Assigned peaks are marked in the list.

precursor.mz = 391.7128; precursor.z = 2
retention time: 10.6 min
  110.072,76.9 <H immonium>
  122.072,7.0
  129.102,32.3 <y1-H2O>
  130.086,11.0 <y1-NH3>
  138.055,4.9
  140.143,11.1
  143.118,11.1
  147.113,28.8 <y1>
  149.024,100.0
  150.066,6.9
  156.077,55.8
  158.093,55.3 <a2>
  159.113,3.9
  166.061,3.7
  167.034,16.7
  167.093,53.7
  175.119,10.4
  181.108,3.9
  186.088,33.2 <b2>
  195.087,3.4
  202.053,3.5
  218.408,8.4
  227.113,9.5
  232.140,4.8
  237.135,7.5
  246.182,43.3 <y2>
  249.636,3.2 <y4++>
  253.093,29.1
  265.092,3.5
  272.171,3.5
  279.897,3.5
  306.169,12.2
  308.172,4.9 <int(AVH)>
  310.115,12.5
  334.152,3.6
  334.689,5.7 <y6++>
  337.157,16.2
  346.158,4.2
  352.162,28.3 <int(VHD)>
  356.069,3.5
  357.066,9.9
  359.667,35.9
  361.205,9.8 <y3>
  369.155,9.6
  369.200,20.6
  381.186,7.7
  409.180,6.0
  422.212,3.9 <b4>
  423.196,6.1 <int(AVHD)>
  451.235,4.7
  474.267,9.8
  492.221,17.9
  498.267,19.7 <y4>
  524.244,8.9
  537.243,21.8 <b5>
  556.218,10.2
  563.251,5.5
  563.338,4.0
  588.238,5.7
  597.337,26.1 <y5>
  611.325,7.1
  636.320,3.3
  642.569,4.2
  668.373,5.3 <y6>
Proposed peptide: [Carbamidomethyl]-GAVHDVK (0.75)
Observed mass: 781.411 Da

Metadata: The sample is from Homo sapiens. The enzyme used for digestion was trypsin. MS2 spectra: HCD, acquired on Q Exactive.